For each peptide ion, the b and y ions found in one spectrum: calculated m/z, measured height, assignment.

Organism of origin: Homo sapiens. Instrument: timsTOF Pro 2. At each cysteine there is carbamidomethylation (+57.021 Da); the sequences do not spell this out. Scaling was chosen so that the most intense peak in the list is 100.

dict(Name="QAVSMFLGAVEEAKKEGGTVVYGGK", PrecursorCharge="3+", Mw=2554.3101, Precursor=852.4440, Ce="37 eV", mz=[299.171,424.219,523.287,622.356,664.312,711.883,776.404,777.396,780.425,825.938,837.446,861.457,888.453,889.968,905.455,946.510,966.489,1017.022,1020.044,1129.080,1178.615], i=[54,96,25,49,12,53,81,48,13,41,29,63,87,33,17,90,75,13,24,100,58], assignment=["b3","y4","y5","y6","b6","y14++","y15++","b7","y8","y16++","y9","y17++","b17++","y18++","b9","y19++","y10","b20++","y20++","y22++","y23++"])

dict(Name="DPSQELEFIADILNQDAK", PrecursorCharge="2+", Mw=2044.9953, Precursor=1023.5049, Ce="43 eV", mz=[300.119,333.177,461.235,557.220,575.278,670.304,688.362,799.347,801.446,916.473,946.415,987.511,1059.499,1100.595,1130.536,1245.563,1247.663,1358.647,1376.706,1489.790], i=[73,50,21,94,100,67,86,36,15,17,36,74,83,32,42,18,15,77,17,77], assignment=["b3","y3","y4","b5","y5","b6","y6","b7","y7","y8","b8","y9","b9","y10","b10","b11","y11","b12","y12","y13"])

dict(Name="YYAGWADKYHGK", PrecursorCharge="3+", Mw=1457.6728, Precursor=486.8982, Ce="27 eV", mz=[204.134,341.193,374.193,409.711,502.751,504.257,531.262,566.780,628.280,632.352,641.272,648.312,747.378,818.416,1004.495,1061.516], i=[63,8,35,45,30,24,100,69,8,21,10,38,99,76,33,60], assignment=["y2","y3","y6++","y7++","y8++","y4","y9++","y10++","b10++","y5","b5","y11++","y6","y7","y8","y9"])

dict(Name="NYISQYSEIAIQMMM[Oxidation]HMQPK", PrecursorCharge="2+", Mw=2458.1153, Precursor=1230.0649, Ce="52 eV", mz=[372.224,391.198,503.265,640.324,769.352,856.384,985.426,1098.510,1177.499,1361.620,1603.746], i=[46,33,59,96,22,100,43,93,65,61,93], assignment=["y3","b3","y4","y5","b6","b7","b8","b9","y9","y11","y13"])

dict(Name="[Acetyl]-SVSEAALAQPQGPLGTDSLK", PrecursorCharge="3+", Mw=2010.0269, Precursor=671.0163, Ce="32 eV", mz=[347.229,445.193,556.801,563.304,587.267,700.351,712.891,899.447,996.500,1112.595,1181.580,1278.632,1424.774], i=[56,96,53,100,44,57,43,10,73,58,39,10,20], assignment=["y3","b4","y11++","y5","b6","b7","y14++","b9","b10","y11","b12","b13","y14"])

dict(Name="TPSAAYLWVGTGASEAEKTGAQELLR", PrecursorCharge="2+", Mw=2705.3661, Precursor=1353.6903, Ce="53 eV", mz=[591.277,704.361,786.447,890.441,989.509,1015.589,1215.669,1344.712,1691.791], i=[18,14,100,47,66,30,14,16,19], assignment=["b6","b7","y7","b8","b9","y9","y11","y12","b17"])